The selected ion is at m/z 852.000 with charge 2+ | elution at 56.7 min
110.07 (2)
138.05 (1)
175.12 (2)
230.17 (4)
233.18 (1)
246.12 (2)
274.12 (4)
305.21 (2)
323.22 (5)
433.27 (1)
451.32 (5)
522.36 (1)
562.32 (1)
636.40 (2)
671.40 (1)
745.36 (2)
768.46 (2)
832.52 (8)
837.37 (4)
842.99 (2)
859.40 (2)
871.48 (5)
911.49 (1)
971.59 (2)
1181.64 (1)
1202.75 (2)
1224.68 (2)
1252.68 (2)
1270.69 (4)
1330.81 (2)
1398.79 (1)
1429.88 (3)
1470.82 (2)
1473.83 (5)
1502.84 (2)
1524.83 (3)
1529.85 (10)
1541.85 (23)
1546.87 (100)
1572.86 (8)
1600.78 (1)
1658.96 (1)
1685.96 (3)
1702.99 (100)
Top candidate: SWVQTLRPVNAK[TMTpro] (confidence 0.90)
Modifications: a TMTpro tag on K12 | Monoisotopic mass: 1701.9851 Da | Share of listed intensity explained: 43% | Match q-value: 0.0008 | Source protein: Tripeptidyl-peptidase 2 (Tpp2, Q64560) | Measured neutral mass: 1701.985 Da
Fragment assignments:
110.07 (2) "?"
138.05 (1) "?"
175.12 (2) "?"
230.17 (4) "?"
233.18 (1) "?"
246.12 (2) "a2"
274.12 (4) "b2"
305.21 (2) "whole tag"
323.22 (5) "?"
433.27 (1) "?"
451.32 (5) "y1"
522.36 (1) "y2"
562.32 (1) "?"
636.40 (2) "y3"
671.40 (1) "?"
745.36 (2) "?"
768.46 (2) "?"
832.52 (8) "y5"
837.37 (4) "?"
842.99 (2) "parent-H2O++"
859.40 (2) "?"
871.48 (5) "b7"
911.49 (1) "?"
971.59 (2) "y6-NH3"
1181.64 (1) "b10"
1202.75 (2) "y8"
1224.68 (2) "a11"
1252.68 (2) "b11"
1270.69 (4) "?"
1330.81 (2) "y9"
1398.79 (1) "?"
1429.88 (3) "y10"
1470.82 (2) "?"
1473.83 (5) "?"
1502.84 (2) "?"
1524.83 (3) "?"
1529.85 (10) "?"
1541.85 (23) "?"
1546.87 (100) "?"
1572.86 (8) "?"
1600.78 (1) "?"
1658.96 (1) "?"
1685.96 (3) "?"
1702.99 (100) "parent"

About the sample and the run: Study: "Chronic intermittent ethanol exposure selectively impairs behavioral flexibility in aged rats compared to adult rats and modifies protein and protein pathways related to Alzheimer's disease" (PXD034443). Source organism: Rattus norvegicus. Sample details: material: hippocampus; time: young adult (8 weeks old at start); tmt mix: ethanol gavage and water gavage rats; fraction: 9. Proteins were digested with trypsin. Instrument for these spectra: Q Exactive HF.